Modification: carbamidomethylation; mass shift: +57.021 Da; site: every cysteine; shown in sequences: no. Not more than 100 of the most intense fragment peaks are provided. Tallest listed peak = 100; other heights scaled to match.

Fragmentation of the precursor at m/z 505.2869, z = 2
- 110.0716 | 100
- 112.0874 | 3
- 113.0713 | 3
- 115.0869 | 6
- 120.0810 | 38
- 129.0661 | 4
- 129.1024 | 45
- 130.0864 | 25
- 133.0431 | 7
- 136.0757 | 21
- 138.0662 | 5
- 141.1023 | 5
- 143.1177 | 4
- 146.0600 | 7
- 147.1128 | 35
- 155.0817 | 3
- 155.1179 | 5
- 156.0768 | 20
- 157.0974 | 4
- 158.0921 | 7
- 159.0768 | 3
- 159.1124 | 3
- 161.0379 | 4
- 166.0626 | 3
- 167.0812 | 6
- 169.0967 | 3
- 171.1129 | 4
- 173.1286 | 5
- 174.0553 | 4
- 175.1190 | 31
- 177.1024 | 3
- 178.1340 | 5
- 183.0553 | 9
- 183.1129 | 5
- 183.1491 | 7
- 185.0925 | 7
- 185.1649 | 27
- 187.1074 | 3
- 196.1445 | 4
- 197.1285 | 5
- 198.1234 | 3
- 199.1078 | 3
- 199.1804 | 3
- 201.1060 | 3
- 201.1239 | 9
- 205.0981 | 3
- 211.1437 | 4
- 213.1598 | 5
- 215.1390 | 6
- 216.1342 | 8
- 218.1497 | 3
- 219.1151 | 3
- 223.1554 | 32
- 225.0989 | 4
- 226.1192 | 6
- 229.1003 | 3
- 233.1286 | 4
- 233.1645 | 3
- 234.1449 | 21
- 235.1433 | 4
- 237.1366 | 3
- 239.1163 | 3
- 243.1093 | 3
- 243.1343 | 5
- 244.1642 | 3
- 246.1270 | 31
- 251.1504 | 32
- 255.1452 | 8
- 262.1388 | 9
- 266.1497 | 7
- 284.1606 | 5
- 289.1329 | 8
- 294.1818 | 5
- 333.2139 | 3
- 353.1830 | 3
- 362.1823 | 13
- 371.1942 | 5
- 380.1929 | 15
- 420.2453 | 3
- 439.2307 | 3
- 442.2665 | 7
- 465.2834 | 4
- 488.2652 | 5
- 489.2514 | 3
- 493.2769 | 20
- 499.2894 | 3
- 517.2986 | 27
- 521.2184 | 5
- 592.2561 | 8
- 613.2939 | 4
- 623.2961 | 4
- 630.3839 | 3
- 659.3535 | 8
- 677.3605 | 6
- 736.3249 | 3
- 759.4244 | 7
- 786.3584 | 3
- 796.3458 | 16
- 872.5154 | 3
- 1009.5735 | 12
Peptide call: HLEIPSVSK
Estimated probability: 99%
Other candidates: n/a
Chemical formula: C45H76N12O14
Precursor mass error: -1.1 ppm
Explained intensity: 47%
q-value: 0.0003
Measured neutral mass: 1008.559 Da
Order not shown by the fragments: none
What each peak is: imm H = 110.0716, y(1)-H2O = 129.1024, y(1)-NH3 = 130.0864, y(1) = 147.1128, y(2)-H2O = 216.1342, a(2) = 223.1554, y(2) = 234.1449, b(2) = 251.1504, internal-PSV-H2O = 266.1497, internal-PSV = 284.1606, y(3) = 333.2139, b(3)-H2O = 362.1823, internal-PSVS = 371.1942, b(3) = 380.1929, y(4) = 420.2453, a(4) = 465.2834, b(4) = 493.2769, y(5)-H2O = 499.2894, y(5) = 517.2986, y(6) = 630.3839, b(6)-H2O = 659.3535, b(6) = 677.3605, y(7) = 759.4244, y(8) = 872.5154, p = 1009.5735

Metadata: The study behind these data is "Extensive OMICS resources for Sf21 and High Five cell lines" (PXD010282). The study's record names Spodoptera frugiperda and Trichoplusia ni. The sample was digested using trypsin. Where isotope peaks gave a fragment's charge, it was converted to its singly charged m/z.